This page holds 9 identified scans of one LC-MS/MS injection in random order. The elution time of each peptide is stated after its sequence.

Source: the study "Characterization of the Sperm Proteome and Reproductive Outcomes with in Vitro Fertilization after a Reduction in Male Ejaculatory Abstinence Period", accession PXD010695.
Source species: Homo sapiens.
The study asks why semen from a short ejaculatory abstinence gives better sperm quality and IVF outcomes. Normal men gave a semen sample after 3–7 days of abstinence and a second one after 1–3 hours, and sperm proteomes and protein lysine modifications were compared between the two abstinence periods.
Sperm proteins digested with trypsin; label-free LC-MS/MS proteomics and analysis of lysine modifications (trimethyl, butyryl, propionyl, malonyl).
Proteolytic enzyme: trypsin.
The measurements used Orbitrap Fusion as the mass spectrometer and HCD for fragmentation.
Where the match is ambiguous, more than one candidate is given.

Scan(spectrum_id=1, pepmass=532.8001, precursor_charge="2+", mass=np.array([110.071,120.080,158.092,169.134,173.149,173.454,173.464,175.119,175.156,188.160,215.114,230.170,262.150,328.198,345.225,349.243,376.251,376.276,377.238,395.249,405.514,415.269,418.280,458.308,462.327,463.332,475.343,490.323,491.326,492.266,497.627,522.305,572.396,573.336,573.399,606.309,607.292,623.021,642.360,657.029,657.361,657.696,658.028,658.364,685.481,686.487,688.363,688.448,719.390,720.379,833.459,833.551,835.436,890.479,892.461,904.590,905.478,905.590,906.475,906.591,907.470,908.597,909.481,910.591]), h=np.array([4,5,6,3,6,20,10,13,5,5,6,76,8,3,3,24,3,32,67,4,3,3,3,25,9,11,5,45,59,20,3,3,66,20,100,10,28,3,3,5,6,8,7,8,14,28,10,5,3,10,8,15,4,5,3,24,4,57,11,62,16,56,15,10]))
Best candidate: (tmt)-FN(deam)DILGR (0.99)
Fragment matches: immonium F = 120.08; y(1)-NH3 = 158.09; y(1) = 175.12; y(2)-NH3 = 215.11; intact tag = 230.17; y(3)-NH3 = 328.20; y(3) = 345.23; a(1) = 349.24; b(1) = 377.24; y(4) = 458.31; b(2) = 492.27; y(5) = 573.34; b(3) = 607.29; y(6) = 688.36; b(4) = 720.38; b(5) = 833.46; b(6) = 890.48
Recorded at 26.1 min

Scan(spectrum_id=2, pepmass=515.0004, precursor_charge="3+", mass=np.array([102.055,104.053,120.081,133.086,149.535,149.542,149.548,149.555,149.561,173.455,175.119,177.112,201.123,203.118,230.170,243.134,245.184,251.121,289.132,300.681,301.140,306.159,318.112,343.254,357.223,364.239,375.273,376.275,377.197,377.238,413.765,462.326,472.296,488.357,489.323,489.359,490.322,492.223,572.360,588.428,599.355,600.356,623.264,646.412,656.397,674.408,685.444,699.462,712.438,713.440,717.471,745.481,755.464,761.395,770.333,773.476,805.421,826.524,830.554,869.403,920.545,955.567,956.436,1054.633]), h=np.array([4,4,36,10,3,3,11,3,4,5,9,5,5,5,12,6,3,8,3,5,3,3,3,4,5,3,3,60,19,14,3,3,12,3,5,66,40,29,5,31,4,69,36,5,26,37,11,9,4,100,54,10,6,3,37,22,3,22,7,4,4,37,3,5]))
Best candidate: (tmt)-LQ(deam)QLIEVLK(tmt) (0.99)
Fragment matches: immonium E = 102.06; intact tag = 230.17; int(IE) = 243.13; y(2)^2 = 245.18; b(1) = 343.25; y(1) = 376.28; b(2) = 472.30; y(2) = 489.36; a(3) = 572.36; y(3) = 588.43; b(3) = 600.36; a(4) = 685.44; y(4)-H2O = 699.46; b(4) = 713.44; y(4) = 717.47; b(5) = 826.52; y(5) = 830.55; b(6) = 955.57; b(7) = 1054.63
Recorded at 35.9 min

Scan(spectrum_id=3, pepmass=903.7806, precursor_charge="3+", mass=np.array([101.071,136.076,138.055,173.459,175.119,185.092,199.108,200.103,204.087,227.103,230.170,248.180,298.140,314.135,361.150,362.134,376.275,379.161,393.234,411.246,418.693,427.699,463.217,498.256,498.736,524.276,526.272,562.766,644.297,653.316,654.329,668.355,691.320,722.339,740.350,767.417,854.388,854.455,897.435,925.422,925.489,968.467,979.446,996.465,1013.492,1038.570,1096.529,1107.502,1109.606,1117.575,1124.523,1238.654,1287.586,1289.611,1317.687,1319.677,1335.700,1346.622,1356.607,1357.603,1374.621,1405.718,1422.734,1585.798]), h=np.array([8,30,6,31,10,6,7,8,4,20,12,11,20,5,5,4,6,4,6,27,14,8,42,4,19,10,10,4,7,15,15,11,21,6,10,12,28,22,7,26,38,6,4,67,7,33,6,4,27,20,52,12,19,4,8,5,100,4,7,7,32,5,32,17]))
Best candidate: (tmt)-YMESNAAQYSPEALASIQN(deam)HVR (0.99)
Fragment matches: immonium Q = 101.07; immonium Y = 136.08; y(1) = 175.12; int(SP) = 185.09; int(PE-CO) = 199.11; int(AQ) = 200.10; int(PE) = 227.10; intact tag = 230.17; int(PEA) = 298.14; int(SPE) = 314.14; int(QYS-H2O) = 361.15; int(QYS) = 379.16; b(1) = 393.23; y(3) = 411.25; b(2) = 524.28; y(4) = 526.27; b(3) = 653.32; y(5) = 654.33; y(12)^2 = 668.36; b(4)-H2O = 722.34; b(4) = 740.35; y(6) = 767.42; b(5) = 854.39; y(7) = 854.46; a(6) = 897.44; b(6) = 925.42; y(8) = 925.49; a(7) = 968.47; b(7)-NH3 = 979.45; b(7) = 996.47; y(9) = 1038.57; a(8) = 1096.53; b(8)-NH3 = 1107.50; y(10) = 1109.61; b(8) = 1124.52; y(11) = 1238.65; b(9) = 1287.59; y(12)-H2O = 1317.69; y(12) = 1335.70; a(10) = 1346.62; b(10)-H2O = 1356.61; b(10)-NH3 = 1357.60; b(10) = 1374.62; y(13)-NH3 = 1405.72; y(13) = 1422.73; y(14) = 1585.80
Recorded at 26.3 min

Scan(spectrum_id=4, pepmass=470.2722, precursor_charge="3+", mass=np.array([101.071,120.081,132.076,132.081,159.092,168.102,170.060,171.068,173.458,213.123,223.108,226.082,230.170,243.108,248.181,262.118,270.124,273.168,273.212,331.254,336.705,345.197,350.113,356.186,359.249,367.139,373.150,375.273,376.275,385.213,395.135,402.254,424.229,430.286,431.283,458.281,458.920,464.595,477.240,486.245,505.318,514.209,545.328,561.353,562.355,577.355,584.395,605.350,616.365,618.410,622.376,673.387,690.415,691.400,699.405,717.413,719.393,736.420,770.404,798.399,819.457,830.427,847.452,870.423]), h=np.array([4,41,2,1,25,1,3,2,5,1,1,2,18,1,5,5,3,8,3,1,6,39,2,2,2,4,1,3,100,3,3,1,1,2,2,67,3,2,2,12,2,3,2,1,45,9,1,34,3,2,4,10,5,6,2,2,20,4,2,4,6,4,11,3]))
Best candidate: (tmt)-N(deam)LFNQWK(tmt) (0.99)
Fragment matches: immonium Q = 101.07; immonium F = 120.08; immonium W = 159.09; intact tag = 230.17; int(NQ) = 243.11; int(FN) = 262.12; y(2)-NH3^2 = 273.17; b(1) = 345.20; y(1)-NH3 = 359.25; y(1) = 376.28; a(2) = 430.29; b(2) = 458.28; precursor-NH3^3 = 464.60; y(2)-NH3 = 545.33; y(2) = 562.36; a(3) = 577.36; b(3) = 605.35; y(3)-NH3 = 673.39; y(3) = 690.42; a(4) = 691.40; b(4) = 719.39; a(5) = 819.46; b(5)-NH3 = 830.43; b(5) = 847.45
Recorded at 30.3 min

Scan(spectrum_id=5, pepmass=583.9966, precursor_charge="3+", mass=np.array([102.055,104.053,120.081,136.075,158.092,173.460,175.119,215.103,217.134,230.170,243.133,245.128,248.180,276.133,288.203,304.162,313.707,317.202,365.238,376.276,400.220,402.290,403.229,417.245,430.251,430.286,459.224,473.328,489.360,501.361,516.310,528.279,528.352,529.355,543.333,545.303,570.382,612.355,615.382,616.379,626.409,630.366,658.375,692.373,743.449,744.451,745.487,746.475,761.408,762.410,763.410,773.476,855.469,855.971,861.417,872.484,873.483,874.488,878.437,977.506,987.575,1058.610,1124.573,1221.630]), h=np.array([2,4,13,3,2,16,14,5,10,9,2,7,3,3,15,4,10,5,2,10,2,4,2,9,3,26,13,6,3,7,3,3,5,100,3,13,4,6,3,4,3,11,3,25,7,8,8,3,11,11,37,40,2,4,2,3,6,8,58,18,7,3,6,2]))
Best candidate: (tmt)-SLVPFVDAFQLER (0.99)
Fragment matches: immonium E = 102.06; immonium F = 120.08; y(1)-NH3 = 158.09; y(1) = 175.12; int(VD) = 215.10; int(PF-CO) = 217.13; intact tag = 230.17; int(LE) = 243.13; int(PF) = 245.13; int(FQ) = 276.13; y(2) = 304.16; b(1) = 317.20; y(3)-NH3 = 400.22; a(2) = 402.29; y(3) = 417.25; b(2) = 430.29; int(PFVD) = 459.22; a(3) = 501.36; y(4)-NH3 = 528.28; b(3) = 529.36; y(4) = 545.30; b(4) = 626.41; y(5) = 692.37; y(6) = 763.41; b(5) = 773.48; y(7)-NH3 = 861.42; y(7) = 878.44; y(8) = 977.51; b(7) = 987.58; b(8) = 1058.61; y(9) = 1124.57; y(10) = 1221.63
Recorded at 35.1 min

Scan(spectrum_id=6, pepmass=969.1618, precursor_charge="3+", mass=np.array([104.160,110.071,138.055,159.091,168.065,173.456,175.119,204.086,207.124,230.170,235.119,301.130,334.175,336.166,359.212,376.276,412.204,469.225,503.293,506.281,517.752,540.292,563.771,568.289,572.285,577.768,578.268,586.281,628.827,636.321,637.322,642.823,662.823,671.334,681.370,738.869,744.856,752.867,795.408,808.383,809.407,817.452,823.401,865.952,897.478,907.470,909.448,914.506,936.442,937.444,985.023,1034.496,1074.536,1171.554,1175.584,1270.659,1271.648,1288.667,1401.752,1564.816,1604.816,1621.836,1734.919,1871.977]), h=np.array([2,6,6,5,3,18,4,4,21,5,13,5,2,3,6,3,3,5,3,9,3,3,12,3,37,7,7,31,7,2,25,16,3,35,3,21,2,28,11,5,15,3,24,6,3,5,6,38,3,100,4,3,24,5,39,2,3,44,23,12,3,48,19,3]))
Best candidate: (tmt)-EFMWNPHLGYILTC(cam)PSNLGTGLR (0.99)
Fragment matches: immonium H = 110.07; immonium W = 159.09; y(1) = 175.12; int(PH-CO) = 207.12; intact tag = 230.17; int(PH) = 235.12; int(WN) = 301.13; int(LGY) = 334.18; b(1) = 359.21; y(5) = 503.29; b(2) = 506.28; int(PHLGY) = 568.29; b(7)-NH3^2 = 577.77; b(7)-NH3^2+i = 578.27; b(7)^2 = 586.28; y(12)-NH3^2 = 636.32; b(3) = 637.32; b(8)^2 = 642.82; b(9)-NH3^2 = 662.82; b(9)^2 = 671.33; int(PHLGYI) = 681.37; b(10)^2 = 752.87; a(4) = 795.41; b(11)^2 = 809.41; y(8) = 817.45; b(4) = 823.40; b(12)^2 = 865.95; y(9)-NH3 = 897.48; b(13)-H2O^2 = 907.47; a(5) = 909.45; y(9) = 914.51; b(5) = 937.44; y(18)^2 = 985.02; b(6) = 1034.50; y(10) = 1074.54; b(7) = 1171.55; y(11) = 1175.58; y(12)-H2O = 1270.66; y(12)-NH3 = 1271.65; y(12) = 1288.67; y(13) = 1401.75; y(14) = 1564.82; y(15)-NH3 = 1604.82; y(15) = 1621.84; y(16) = 1734.92; y(17) = 1871.98
Recorded at 33.2 min

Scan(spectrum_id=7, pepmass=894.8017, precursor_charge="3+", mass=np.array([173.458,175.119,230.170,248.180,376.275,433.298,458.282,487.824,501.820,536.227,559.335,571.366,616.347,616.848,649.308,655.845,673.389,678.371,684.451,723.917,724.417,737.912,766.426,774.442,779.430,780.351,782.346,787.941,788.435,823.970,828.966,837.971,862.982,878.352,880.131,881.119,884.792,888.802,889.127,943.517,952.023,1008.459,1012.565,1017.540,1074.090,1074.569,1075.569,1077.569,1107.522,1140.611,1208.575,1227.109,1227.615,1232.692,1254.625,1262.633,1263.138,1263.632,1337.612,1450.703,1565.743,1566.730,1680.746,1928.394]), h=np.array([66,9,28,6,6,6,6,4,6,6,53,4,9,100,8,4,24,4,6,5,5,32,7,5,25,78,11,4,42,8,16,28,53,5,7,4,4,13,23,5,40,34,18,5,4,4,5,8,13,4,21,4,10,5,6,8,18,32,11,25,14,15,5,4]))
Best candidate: (tmt)-TSNK(tmt)IDDIETVIN(deam)MLC(cam)NSR (0.99)
Fragment matches: y(1) = 175.12; intact tag = 230.17; b(5)^2 = 501.82; y(4) = 536.23; b(6)^2 = 559.34; b(7)^2 = 616.85; y(5) = 649.31; b(8)^2 = 673.39; b(9)^2 = 737.91; b(10)-H2O^2 = 779.43; y(6) = 780.35; b(10)^2 = 788.44; b(11)-H2O^2 = 828.97; b(11)^2 = 837.97; y(7)-NH3 = 878.35; precursor-H2O^3 = 888.80; precursor-NH3^3 = 889.13; b(13)-NH3^2 = 943.52; b(13)^2 = 952.02; y(8) = 1008.46; b(14)^2 = 1017.54; b(15)^2 = 1074.09; y(9) = 1107.52; y(10) = 1208.58; b(7) = 1232.69; b(18)^2 = 1254.63; y(11) = 1337.61; y(12) = 1450.70; y(13) = 1565.74; y(14) = 1680.75
Recorded at 30.8 min

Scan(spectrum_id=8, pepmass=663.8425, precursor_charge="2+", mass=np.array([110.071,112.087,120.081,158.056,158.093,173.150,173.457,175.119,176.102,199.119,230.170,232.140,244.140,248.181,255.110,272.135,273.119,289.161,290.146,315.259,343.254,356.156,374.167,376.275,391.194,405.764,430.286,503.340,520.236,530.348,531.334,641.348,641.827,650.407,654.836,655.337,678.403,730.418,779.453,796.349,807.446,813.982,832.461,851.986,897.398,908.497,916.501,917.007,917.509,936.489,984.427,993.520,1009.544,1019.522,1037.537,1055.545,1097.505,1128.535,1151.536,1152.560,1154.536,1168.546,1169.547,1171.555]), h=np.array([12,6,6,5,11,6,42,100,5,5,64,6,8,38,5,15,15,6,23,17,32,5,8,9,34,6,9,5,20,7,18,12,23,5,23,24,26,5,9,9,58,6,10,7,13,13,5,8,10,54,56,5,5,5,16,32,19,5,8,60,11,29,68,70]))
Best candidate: (tmt)-LSTFEETN(deam)R (0.99)
Fragment matches: immonium R-NH3 = 112.09; immonium F = 120.08; y(1)-NH3 = 158.09; y(1) = 175.12; intact tag = 230.17; y(2)-H2O = 272.14; y(2)-NH3 = 273.12; y(2) = 290.15; a(1) = 315.26; b(1) = 343.25; y(3)-NH3 = 374.17; y(3) = 391.19; b(2) = 430.29; a(3) = 503.34; y(4) = 520.24; b(3) = 531.33; a(4) = 650.41; precursor-H2O^2 = 654.84; precursor-H2O^2+i = 655.34; b(4) = 678.40; a(5) = 779.45; y(6) = 796.35; b(5) = 807.45; y(7) = 897.40; a(6) = 908.50; b(6) = 936.49; y(8) = 984.43; a(7) = 1009.54; b(7)-H2O = 1019.52; b(7) = 1037.54; b(8) = 1152.56
Recorded at 21.5 min

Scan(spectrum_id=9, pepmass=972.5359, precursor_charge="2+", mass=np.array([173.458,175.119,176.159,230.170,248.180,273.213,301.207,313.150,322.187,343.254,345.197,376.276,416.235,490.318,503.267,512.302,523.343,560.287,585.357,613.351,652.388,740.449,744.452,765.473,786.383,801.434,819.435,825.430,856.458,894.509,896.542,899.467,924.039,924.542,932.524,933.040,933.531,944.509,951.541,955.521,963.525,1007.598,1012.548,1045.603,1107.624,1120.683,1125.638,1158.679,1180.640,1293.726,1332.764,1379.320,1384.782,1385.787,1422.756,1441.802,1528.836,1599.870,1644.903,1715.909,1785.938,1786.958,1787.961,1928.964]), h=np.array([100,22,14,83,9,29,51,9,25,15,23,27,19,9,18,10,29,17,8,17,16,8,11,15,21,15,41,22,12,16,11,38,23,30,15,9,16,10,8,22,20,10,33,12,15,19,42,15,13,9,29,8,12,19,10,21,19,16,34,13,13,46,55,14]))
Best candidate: (tmt)-DASGPELILPASIEFR (0.99)
Fragment matches: y(1) = 175.12; intact tag = 230.17; int(ASGP) = 313.15; y(2) = 322.19; b(1) = 345.20; b(2) = 416.24; b(3) = 503.27; b(4) = 560.29; b(6) = 786.38; y(7) = 819.44; b(7) = 899.47; y(8) = 932.52; y(8)+i = 933.53; precursor-H2O^2 = 963.53; b(8) = 1012.55; y(9) = 1045.60; b(9)-H2O = 1107.62; b(9) = 1125.64; y(10) = 1158.68; b(11) = 1293.73; y(12) = 1384.78; y(12)+i = 1385.79; y(13) = 1441.80; y(14) = 1528.84; y(15) = 1599.87
Recorded at 32.9 min